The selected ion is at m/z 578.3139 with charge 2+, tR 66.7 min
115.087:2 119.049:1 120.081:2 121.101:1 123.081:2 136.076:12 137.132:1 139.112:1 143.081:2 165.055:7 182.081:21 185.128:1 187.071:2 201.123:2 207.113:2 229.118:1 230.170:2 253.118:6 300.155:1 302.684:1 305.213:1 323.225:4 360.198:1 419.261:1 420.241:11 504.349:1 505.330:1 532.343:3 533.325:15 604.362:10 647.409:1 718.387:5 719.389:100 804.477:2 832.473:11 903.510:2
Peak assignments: y1 182.081 | y2 253.118 | b1 420.241 | b2 533.325 | b3 604.362 | b4 719.389 | b5 832.473 | b6 903.510 | a2 505.330 | a5 804.477 | AA-CO internal 115.087 | AA internal 143.081 | LA internal 185.128 | AD internal 187.071 | DL-CO internal 201.123 | DL internal 229.118 | LAD internal 300.155 | imm(Y) 136.076 | cleaved tag 305.213
Best match: (+304.21)-DLADLAAY - 0.99
Mods: a TMTpro tag on the N-terminus; Elemental formula: C46[13C]7H83N9[15N]2O17; Error: -1.0 ppm; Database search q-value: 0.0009; Species: Homo sapiens; Stretches of unproven order: none

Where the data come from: organism=Homo sapiens. Sample details: strain: PC3; fraction: 5. Cleavage enzyme: trypsin. MS/MS on Q Exactive, fragmentation by HCD.